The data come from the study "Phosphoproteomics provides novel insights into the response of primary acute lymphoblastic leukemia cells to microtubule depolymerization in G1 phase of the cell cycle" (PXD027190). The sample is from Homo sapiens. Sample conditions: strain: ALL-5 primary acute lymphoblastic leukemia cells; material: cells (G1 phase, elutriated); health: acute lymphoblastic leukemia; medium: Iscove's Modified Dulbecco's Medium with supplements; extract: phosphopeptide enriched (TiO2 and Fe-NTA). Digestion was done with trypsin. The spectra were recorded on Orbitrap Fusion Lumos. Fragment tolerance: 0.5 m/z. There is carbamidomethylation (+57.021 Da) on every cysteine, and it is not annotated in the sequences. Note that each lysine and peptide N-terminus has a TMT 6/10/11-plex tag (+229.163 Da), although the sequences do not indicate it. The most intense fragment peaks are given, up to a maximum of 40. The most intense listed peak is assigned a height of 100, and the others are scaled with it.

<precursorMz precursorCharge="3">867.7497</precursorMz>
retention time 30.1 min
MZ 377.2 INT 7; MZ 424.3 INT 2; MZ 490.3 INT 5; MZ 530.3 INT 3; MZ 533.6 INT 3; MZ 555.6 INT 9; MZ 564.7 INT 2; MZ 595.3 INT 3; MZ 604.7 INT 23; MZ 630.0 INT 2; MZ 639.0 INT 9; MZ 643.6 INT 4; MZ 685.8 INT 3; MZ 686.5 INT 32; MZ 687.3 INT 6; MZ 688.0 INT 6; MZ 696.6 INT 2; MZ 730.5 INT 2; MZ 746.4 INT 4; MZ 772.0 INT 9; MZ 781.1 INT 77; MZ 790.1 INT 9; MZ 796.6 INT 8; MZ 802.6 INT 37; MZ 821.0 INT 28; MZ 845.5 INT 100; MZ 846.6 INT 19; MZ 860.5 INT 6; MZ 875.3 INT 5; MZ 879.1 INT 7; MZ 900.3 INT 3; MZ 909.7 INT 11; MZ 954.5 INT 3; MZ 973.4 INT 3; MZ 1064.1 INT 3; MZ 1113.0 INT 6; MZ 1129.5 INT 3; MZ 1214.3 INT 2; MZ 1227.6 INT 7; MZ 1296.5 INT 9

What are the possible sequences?
NSVLSDPGLDS(+79.97)PRTS(+79.97)PVIMAR
Match confidence: strong

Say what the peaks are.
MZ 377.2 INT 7 [y3]; MZ 424.3 INT 2 [unassigned]; MZ 490.3 INT 5 [y4]; MZ 530.3 INT 3 [b3]; MZ 533.6 INT 3 [unassigned]; MZ 555.6 INT 9 [y10-H3PO4++ or y9++]; MZ 564.7 INT 2 [unassigned]; MZ 595.3 INT 3 [y10-H2O++]; MZ 604.7 INT 23 [y10++]; MZ 630.0 INT 2 [unassigned]; MZ 639.0 INT 9 [y11-H3PO4++]; MZ 643.6 INT 4 [unassigned]; MZ 685.8 INT 3 [unassigned]; MZ 686.5 INT 32 [y6]; MZ 687.3 INT 6 [y6 isotope]; MZ 688.0 INT 6 [y11++]; MZ 696.6 INT 2 [y12-H3PO4++]; MZ 730.5 INT 2 [b5]; MZ 746.4 INT 4 [b12++]; MZ 772.0 INT 9 [unassigned]; MZ 781.1 INT 77 [unassigned]; MZ 790.1 INT 9 [unassigned]; MZ 796.6 INT 8 [unassigned]; MZ 802.6 INT 37 [unassigned]; MZ 821.0 INT 28 [unassigned]; MZ 845.5 INT 100 [b6]; MZ 846.6 INT 19 [b6 isotope]; MZ 860.5 INT 6 [unassigned]; MZ 875.3 INT 5 [unassigned]; MZ 879.1 INT 7 [y15++]; MZ 900.3 INT 3 [unassigned]; MZ 909.7 INT 11 [b15-H3PO4++]; MZ 954.5 INT 3 [y8]; MZ 973.4 INT 3 [unassigned]; MZ 1064.1 INT 3 [b18-H3PO4++]; MZ 1113.0 INT 6 [b18++]; MZ 1129.5 INT 3 [unassigned]; MZ 1214.3 INT 2 [b20++]; MZ 1227.6 INT 7 [b10]; MZ 1296.5 INT 9 [b11-H3PO4]

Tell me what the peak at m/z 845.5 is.
You are looking at b6 at m/z 845.5, which corresponds to the first 6 residues (NSVLSD), charge 1+.

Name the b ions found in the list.
b3, b5, b6, b10, b12, b18 and b20.

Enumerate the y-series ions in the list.
y3, y4, y6, y8, y10, y11 and y15.